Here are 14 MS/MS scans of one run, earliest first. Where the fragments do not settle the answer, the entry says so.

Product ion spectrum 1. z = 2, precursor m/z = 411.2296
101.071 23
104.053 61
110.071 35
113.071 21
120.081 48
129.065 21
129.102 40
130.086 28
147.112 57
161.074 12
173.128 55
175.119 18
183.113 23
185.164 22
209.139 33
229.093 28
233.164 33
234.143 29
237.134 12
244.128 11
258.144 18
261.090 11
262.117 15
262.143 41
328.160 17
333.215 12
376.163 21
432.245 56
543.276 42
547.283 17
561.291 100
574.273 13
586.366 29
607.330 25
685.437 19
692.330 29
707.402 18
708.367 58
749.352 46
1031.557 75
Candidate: IFNNVSK
Confidence: high
Other contenders: n/a
Modified residues: none
Theoretical neutral mass: 820.4443 Da
Explained intensity: 35%
Fragment annotation:
F immonium 120.08
y1-H2O 129.10
y1-NH3 130.09
y1 147.11
a2 233.16
y2 234.14
int NNV 328.16
y3 333.22
int FNN 376.16
y5 561.29
y6 708.37

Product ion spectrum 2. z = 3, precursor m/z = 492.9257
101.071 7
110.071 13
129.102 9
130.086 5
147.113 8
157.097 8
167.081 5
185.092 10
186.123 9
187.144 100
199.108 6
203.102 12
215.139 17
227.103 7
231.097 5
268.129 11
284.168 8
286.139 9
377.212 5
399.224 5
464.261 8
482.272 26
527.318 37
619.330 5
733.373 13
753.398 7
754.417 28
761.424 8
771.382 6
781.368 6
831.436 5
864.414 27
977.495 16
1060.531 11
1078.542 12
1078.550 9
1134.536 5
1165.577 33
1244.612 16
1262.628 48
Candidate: unassigned

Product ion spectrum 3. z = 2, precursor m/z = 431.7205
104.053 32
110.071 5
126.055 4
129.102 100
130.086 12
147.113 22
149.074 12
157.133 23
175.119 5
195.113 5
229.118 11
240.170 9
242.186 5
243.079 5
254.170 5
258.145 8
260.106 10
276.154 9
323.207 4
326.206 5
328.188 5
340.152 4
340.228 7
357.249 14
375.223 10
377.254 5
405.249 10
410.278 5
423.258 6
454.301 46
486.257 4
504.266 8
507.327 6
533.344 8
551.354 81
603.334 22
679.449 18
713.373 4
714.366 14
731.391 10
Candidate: MQVEVEK
Confidence: moderate
Other contenders: MQVDLEK, very low
More than one sequence is compatible with the scan.
Fragment annotation, taking the likeliest candidate:
M immonium 104.05
y1-H2O 129.10
y1-NH3 130.09
y1 147.11
b2-NH3 243.08
y2-H2O 258.15
b2 260.11
y2 276.15
int VEV 328.19
y3 375.22
y4-H2O 486.26
y4 504.27
y5 603.33
y6-NH3 714.37
y6 731.39

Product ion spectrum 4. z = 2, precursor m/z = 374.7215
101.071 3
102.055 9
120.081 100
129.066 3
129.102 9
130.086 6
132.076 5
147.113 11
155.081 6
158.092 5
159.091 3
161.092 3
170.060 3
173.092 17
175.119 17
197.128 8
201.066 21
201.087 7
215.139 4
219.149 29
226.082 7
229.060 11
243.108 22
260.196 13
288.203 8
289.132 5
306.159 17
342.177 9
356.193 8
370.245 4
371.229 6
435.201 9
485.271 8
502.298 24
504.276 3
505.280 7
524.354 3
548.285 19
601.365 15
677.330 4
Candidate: unidentified

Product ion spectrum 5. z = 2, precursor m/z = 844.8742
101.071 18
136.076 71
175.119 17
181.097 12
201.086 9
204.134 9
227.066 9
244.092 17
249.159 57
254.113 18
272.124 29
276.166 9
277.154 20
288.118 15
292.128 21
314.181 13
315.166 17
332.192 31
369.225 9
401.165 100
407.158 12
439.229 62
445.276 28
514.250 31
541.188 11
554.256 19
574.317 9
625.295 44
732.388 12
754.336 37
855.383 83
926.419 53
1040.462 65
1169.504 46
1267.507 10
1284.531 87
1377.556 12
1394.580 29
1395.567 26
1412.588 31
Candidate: no confident match

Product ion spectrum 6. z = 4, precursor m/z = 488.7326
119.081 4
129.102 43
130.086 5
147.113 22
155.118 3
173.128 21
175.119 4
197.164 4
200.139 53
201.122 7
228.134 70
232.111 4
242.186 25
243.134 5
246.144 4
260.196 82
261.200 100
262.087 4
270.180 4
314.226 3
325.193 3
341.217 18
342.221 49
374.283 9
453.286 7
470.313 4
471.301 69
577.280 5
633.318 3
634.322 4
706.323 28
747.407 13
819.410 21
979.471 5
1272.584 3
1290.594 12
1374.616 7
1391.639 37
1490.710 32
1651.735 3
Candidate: no confident match

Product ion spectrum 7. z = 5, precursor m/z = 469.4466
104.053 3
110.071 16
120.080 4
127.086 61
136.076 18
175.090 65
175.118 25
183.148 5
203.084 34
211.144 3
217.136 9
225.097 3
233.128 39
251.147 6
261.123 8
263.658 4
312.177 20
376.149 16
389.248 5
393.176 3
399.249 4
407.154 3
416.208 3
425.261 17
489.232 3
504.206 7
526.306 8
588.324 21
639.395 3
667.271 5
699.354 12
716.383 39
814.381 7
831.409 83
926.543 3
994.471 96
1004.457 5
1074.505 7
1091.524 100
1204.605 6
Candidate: KHDEASSLSHPDLTSVIHLTR
Confidence: high
Other contenders: n/a
Modified residues: none
Theoretical neutral mass: 2342.1979 Da
Explained intensity: 12%
Fragment annotation:
H immonium 110.07
y1 175.12
y4++ 263.66
y3 389.25
y4 526.31
y16+++ 588.32
y5 639.40
y8 926.54
b10-H2O 1074.51

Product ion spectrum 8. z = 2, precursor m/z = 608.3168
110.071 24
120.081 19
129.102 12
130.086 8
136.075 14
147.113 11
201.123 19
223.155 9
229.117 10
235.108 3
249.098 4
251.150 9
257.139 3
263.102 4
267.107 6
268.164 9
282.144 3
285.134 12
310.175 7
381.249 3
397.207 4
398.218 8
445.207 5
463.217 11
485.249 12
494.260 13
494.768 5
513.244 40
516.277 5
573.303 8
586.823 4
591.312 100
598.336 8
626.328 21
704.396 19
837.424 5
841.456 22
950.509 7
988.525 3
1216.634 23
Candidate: not identified

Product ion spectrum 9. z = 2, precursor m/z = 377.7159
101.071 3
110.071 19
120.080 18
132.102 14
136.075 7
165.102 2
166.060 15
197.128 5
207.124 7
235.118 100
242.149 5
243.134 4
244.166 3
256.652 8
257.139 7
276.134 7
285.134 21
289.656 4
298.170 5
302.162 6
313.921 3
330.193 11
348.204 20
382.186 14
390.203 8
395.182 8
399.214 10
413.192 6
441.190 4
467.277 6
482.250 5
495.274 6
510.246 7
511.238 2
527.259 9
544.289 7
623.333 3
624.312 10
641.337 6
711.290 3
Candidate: no peptide assigned

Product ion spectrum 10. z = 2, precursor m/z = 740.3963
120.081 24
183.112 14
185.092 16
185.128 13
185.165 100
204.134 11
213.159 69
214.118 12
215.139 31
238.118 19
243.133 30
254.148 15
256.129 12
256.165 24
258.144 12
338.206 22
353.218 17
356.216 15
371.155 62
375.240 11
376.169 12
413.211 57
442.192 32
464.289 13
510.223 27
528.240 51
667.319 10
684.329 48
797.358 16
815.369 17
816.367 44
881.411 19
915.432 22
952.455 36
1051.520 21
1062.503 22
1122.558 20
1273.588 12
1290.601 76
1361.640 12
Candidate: no peptide assigned

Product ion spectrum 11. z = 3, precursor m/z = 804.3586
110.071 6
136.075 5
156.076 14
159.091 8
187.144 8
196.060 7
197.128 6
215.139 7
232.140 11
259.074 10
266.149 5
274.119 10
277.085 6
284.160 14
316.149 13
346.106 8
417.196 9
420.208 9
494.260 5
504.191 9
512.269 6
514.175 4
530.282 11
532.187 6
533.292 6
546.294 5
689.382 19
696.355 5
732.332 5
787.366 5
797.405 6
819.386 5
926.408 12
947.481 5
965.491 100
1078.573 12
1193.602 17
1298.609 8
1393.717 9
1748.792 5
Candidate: none found
Part of the spectrum fits: LTSLDIPATYLTGDK, charge 2, m/z 804.43; its peaks: b2 215.14, y4 420.21, b5 530.28, y5 533.29, y6 696.36, y7 797.41, y9 965.49, y10 1078.57, y11 1193.60, y13 1393.72

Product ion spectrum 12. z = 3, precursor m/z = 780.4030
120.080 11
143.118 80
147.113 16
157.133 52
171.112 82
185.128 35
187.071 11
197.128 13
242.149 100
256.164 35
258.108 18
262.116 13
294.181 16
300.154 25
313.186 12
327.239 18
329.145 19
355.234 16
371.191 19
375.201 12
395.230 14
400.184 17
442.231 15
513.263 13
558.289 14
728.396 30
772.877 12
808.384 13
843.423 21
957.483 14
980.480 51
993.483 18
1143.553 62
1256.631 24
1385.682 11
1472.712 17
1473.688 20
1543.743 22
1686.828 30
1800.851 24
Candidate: unknown

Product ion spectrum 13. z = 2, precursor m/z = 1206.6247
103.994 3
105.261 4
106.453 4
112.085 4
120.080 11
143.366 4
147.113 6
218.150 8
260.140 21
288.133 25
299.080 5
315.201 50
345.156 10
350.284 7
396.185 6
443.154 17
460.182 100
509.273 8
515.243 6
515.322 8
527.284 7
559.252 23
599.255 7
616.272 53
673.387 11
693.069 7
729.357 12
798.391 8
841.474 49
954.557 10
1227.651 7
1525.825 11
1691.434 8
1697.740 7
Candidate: unknown

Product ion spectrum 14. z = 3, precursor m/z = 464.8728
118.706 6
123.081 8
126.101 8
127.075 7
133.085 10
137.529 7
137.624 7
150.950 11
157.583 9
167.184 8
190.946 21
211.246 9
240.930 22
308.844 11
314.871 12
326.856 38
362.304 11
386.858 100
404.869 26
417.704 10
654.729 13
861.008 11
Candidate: unknown

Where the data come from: The digest was prepared with trypsin. The mass spectrometer was Orbitrap Fusion Lumos.